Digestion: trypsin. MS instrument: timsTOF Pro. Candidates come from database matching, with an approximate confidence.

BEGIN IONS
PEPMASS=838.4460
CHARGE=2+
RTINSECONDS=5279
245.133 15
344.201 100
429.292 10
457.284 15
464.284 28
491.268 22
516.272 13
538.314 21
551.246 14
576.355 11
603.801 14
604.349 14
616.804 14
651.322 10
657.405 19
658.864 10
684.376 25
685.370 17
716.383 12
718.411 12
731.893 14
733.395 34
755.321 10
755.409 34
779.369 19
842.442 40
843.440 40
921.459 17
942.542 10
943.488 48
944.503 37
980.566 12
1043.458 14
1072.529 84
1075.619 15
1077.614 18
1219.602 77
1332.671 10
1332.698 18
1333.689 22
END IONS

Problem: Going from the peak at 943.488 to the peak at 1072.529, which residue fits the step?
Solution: The observed gap, 129.041, agrees with the residue mass of glutamate (E), 129.043.

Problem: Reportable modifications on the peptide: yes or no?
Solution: Negative.

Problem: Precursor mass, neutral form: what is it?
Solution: Neutral mass = 2 × (m/z − 1.00728) = 1674.877 Da.

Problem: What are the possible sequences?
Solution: MLVLFETSAGYAVFK (confident)

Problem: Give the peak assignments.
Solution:
245.13: b2
344.20: b3
429.29: a4
457.28: b4
464.28: y4
576.36: a5
604.35: b5
684.38: y6
716.38: y13 2+
733.40: b6
755.41: y7
842.44: y8
843.44: y8 iso1
943.49: y9
1072.53: y10
1219.60: y11
1332.67: y12

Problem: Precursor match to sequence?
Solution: The computed m/z is 838.4418; the error is therefore +5.0 ppm.

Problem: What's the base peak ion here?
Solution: Ion b3 is the peak at m/z 344.201: the first 3 residues (MLV), charge 1+.

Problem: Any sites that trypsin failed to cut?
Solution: None.